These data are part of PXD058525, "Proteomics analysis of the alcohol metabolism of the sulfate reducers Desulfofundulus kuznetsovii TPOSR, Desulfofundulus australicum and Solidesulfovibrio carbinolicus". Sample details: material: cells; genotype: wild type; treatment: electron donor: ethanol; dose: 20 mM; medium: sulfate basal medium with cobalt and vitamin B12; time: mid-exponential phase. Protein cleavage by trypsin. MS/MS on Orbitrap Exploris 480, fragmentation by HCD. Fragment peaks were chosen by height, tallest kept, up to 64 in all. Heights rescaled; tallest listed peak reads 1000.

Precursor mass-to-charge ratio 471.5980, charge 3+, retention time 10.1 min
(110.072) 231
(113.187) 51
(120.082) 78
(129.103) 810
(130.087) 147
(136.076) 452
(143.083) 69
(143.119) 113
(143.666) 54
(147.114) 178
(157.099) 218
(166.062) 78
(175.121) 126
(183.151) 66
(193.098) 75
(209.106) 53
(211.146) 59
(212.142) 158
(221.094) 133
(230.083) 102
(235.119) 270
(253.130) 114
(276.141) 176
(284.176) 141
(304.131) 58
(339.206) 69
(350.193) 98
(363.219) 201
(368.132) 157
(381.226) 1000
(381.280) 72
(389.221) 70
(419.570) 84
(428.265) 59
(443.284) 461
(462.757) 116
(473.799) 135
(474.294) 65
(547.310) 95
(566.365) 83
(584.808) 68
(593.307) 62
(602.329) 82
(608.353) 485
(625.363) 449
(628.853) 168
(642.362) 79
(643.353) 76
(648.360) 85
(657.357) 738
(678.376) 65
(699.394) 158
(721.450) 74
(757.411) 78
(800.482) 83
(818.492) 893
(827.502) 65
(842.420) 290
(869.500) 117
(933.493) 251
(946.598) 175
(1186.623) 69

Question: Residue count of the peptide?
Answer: A total of 13 residues.

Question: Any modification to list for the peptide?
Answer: Reportable modification: yes; oxidation on M4.

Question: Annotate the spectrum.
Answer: 147.114 -> y1, 284.176 -> y2, 381.226 -> y3, 608.353 -> y6, 721.450 -> y7, 818.492 -> y8, 946.598 -> y9, 473.799 -> y9^2, 547.310 -> y10^2, 628.853 -> y11^2, 419.570 -> y11^3, 657.357 -> y12^2, 157.099 -> b2, 933.493 -> b9, 130.087 -> y1-NH3, 363.219 -> y3-H2O, 625.363 -> y12-CH4SO^2, 869.500 -> b9-CH4SO, 129.103 -> a2, 183.151 -> PI-CO internal, 193.098 -> GY-CO internal, 211.146 -> PI internal, 221.094 -> GY internal, 235.119 -> PH internal, 276.141 -> M(ox)K internal, 339.206 -> PIGA internal, 368.132 -> GYM(ox) internal, 110.072 -> Imm-H, 136.076 -> Imm-Y

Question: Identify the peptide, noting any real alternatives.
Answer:
- VGYM(ox)KPIGAVPHK 99%